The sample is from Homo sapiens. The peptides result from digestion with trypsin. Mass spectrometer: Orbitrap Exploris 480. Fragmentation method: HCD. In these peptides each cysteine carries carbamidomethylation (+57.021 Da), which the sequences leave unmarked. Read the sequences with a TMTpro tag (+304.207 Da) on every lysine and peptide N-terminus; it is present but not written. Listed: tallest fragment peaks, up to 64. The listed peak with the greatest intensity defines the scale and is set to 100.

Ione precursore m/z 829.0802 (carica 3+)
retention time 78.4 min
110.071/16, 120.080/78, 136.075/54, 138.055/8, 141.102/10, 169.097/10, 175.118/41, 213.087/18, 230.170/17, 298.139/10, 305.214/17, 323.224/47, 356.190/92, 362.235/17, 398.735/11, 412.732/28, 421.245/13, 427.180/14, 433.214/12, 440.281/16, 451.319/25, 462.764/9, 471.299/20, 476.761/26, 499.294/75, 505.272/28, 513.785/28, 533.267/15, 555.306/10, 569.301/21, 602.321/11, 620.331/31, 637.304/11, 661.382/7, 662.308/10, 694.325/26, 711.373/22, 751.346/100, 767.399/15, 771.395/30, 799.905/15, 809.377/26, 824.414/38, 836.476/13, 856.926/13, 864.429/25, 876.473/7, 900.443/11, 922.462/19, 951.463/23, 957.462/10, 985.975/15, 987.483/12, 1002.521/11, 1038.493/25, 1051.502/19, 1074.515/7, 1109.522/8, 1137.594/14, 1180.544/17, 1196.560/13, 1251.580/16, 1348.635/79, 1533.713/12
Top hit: GHPDLQGQPAEEIFESVGDR
Probability correct: 0.99
Modifications: only the fixed ones | Formula: C101[13C]7H166N28[15N]2O37 | Theoretical neutral mass: 2484.2206 Da | Bonds covered: 15 of 19 | Protein: Protein ERGIC-53 (LMAN1, P49257) | Taxon: Homo sapiens | Measured neutral mass: 2484.219 Da | Order not fixed by the main ion series: P3-D4, S16-D19
Fragment annotation: 110.071: H immonium; 120.080: F immonium; 141.102: internal-PA-CO; 169.097: internal-PA; 175.118: y1; 213.087: internal-PD; 298.139: internal-PAE; 305.214: cleaved tag; 356.190: b4++; 362.235: b1; 412.732: b5++; 427.180: internal-PAEE; 471.299: a2; 476.761: b6++; 499.294: b2; 505.272: b7++; 533.267: y5; 569.301: b8++; 662.308: y6; 711.373: b4; 809.377: y7; 922.462: y8; 1051.502: y9; 1137.594: b8; 1180.544: y10; 1251.580: y11; 1348.635: y12; 1533.713: y14